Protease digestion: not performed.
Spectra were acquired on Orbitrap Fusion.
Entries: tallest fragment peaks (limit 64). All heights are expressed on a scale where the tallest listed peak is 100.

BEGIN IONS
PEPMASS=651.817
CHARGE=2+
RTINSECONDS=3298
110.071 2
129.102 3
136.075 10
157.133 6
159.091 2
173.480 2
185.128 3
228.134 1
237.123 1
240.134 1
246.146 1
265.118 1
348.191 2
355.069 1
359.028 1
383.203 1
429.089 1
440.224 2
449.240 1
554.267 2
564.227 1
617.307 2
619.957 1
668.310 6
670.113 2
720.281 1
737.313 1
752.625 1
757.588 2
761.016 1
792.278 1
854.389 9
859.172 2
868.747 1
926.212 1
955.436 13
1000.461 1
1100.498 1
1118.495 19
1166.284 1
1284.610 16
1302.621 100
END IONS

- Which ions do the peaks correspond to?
  imm H 110.071, imm Y 136.075, a2 157.133, imm W 159.091, b2 185.128, y2-H2O 228.134, y2 246.146, b3 348.191, y3 383.203, y4 440.224, b4 449.240, y5 554.267, b5-H2O 617.307, y6 668.310, y7 854.389, y8 955.436, y9-H2O 1100.498, y9 1118.495, precursor 1302.621

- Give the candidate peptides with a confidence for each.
  ALYTWNNGHQV - firm